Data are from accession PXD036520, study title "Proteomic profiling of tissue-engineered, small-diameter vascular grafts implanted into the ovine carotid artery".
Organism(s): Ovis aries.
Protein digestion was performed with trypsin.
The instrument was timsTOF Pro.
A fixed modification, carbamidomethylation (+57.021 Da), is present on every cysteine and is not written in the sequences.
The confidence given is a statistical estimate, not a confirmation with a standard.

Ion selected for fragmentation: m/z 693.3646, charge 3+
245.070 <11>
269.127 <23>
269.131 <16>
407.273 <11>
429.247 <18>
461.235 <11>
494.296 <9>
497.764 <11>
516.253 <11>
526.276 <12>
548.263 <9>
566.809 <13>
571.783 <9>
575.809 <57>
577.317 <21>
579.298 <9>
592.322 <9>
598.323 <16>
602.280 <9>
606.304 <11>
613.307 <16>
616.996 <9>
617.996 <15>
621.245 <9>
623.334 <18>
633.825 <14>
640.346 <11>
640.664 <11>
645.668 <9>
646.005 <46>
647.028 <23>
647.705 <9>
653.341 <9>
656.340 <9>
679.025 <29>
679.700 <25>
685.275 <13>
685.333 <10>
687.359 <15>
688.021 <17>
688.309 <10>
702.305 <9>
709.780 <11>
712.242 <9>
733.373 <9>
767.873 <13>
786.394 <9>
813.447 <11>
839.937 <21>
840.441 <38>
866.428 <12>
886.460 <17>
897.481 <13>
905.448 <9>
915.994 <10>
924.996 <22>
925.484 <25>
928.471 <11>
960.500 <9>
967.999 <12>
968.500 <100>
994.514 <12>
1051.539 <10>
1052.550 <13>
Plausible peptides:
- [Carbamyl]-VSGLGEKVDVGKDQEFTVK (prob. 0.80)
- something unlisted (prob. 0.20)
Neutral mass: 2077.072 Da
Fragment matches: b_3-H2O = 269.127; y_4 = 494.296; y_8²⁺ = 497.764; y_9²⁺ = 526.276; y_10-H2O²⁺ = 566.809; y_10²⁺ = 575.809; b_12-NH3²⁺ = 598.323; y_5-NH3 = 606.304; y_17³⁺ = 616.996; y_5 = 623.334; y_18³⁺ = 646.005; p-H2O³⁺ = 687.359; b_8 = 813.447; y_15²⁺ = 839.937; y_15²⁺ 13C = 840.441; y_7 = 866.428; y_17-H2O²⁺ = 915.994; y_17²⁺ = 924.996; b_9 = 928.471; y_18²⁺ = 968.500; y_8 = 994.514; y_9 = 1051.539